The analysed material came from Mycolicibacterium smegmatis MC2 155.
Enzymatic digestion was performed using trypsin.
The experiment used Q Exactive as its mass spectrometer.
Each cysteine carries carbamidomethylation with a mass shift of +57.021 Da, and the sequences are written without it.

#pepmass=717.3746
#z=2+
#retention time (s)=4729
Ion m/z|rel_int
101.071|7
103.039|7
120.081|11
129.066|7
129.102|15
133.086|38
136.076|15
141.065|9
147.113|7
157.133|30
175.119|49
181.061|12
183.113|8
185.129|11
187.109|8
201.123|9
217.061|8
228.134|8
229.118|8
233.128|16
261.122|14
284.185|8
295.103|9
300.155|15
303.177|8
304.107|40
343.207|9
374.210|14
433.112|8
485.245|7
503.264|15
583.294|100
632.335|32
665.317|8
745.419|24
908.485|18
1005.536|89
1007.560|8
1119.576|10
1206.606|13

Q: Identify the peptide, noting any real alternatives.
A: AGVSNPYLSQIER
Match probability: 0.99

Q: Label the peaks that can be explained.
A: a2 at 101.071, b2 at 129.066, Y immonium at 136.076, y1 at 175.119, b3 at 228.134, y5 at 632.335, y6 at 745.419, y7 at 908.485, y8 at 1005.536, y9 at 1119.576, y10 at 1206.606

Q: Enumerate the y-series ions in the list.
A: y1, y5, y6, y7, y8, y9 and y10.

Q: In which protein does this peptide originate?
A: Transcriptional regulator, XRE family protein (MSMEG_0918, A0QQY3), residues 40 to 52.